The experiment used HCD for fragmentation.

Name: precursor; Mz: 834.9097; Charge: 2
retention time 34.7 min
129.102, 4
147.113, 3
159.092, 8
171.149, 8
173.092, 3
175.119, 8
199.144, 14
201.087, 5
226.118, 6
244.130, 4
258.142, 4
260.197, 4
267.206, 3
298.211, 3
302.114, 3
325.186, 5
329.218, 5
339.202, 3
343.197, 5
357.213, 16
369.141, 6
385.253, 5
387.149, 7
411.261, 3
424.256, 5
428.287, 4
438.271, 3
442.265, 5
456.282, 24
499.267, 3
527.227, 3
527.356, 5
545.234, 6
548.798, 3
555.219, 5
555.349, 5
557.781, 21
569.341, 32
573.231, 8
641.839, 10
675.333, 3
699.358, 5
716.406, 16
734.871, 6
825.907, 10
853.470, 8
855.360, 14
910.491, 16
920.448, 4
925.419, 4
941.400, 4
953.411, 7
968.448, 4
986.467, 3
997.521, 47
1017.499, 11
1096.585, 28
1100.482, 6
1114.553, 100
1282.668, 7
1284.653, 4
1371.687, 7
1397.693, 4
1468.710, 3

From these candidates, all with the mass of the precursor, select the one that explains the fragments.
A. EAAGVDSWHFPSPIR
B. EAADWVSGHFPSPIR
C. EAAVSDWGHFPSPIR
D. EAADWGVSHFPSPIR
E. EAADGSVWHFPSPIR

B - EAADWVSGHFPSPIR.

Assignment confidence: firm
Assignments:
* 159.092 = imm W
* 173.092 = a2+
* 175.119 = y1+
* 201.087 = b2+
* 244.130 = a3+
* 302.114 = int(DW)
* 369.141 = b4-H2O+
* 385.253 = y3+
* 387.149 = b4+
* 499.267 = y9++
* 545.234 = a5+
* 548.798 = y10++
* 555.219 = b5-H2O+
* 569.341 = y5+
* 573.231 = b5+
* 641.839 = y11++
* 699.358 = y12++
* 716.406 = y6+
* 734.871 = y13++
* 825.907 = parent-H2O++
* 853.470 = y7+
* 910.491 = y8+
* 925.419 = a9+
* 953.411 = b9+
* 997.521 = y9+
* 1096.585 = y10+
* 1100.482 = b10+
* 1282.668 = y11+
* 1397.693 = y12+